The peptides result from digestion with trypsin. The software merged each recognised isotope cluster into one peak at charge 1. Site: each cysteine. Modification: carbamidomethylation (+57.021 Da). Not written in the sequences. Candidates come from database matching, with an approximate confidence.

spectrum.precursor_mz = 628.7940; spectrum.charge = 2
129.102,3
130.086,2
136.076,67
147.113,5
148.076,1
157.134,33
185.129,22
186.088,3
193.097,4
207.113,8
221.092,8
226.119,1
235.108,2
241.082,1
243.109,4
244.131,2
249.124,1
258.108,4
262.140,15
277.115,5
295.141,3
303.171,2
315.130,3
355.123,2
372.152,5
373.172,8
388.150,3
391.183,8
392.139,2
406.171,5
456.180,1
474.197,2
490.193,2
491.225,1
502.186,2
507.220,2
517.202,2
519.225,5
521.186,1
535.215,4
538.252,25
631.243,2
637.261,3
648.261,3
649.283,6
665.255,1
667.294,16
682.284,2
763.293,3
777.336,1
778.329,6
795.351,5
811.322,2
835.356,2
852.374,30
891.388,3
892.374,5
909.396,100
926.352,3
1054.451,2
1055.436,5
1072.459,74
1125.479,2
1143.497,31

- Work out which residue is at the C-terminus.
  Lysine, symbol K.

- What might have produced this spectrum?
  LAYGGQEFEDK 99%

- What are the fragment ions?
  909.40 -> y8, 1072.46 -> y9, 136.08 -> imm. Y, 157.13 -> a2, 1143.50 -> y10, 852.37 -> y7, 538.25 -> y4, 185.13 -> b2, 667.29 -> y5, 262.14 -> y2, 373.17 -> y3-H2O, 207.11 -> internal AY-CO, 391.18 -> y3, 221.09 -> internal YG, 649.28 -> y5-H2O, 778.33 -> y6-NH3, 892.37 -> y8-NH3, 372.15 -> internal GGQE, 795.35 -> y6, 1055.44 -> y9-NH3, 147.11 -> y1, 406.17 -> internal YGGQ, 243.11 -> internal GGQ, 258.11 -> internal QE, 193.10 -> internal YG-CO, 315.13 -> internal GQE, 891.39 -> y8-H2O, 129.10 -> y1-H2O, 186.09 -> internal GQ, 235.11 -> internal AY, 1125.48 -> y10-H2O, 1054.45 -> y9-H2O, 835.36 -> y7-NH3, 244.13 -> y2-H2O, 130.09 -> y1-NH3, 777.34 -> y6-H2O, 521.19 -> internal EFED

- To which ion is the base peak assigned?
  mz=909.396; ion=y8; description=the last 8 residues (GGQEFEDK), charge 1+

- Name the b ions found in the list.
  b2.

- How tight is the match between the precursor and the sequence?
  The theoretical m/z is 628.7933, which gives an error of +1.1 ppm.